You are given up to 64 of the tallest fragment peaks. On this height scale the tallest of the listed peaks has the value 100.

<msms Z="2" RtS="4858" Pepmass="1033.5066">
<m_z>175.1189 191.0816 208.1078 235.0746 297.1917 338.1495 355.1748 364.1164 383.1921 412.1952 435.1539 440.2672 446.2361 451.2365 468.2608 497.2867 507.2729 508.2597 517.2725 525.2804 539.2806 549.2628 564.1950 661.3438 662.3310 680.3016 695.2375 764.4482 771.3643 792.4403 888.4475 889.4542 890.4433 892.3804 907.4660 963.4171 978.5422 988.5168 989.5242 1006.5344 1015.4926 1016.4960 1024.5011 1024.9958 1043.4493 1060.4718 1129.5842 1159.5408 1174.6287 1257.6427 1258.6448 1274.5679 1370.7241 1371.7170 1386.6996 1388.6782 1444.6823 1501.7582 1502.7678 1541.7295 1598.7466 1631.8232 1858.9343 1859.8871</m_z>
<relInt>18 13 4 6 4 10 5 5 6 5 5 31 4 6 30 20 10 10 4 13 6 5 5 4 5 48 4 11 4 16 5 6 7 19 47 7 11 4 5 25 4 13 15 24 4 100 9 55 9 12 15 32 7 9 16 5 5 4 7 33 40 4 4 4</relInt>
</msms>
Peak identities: none made
ID: unidentified

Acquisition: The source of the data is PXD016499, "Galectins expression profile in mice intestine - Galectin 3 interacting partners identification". The origin of the sample is Mus musculus. Recorded for this sample: strain: C57BL/6; material: jejunum enterocytes. Proteins were subjected to digestion with trypsin. The experiment used HCD for fragmentation.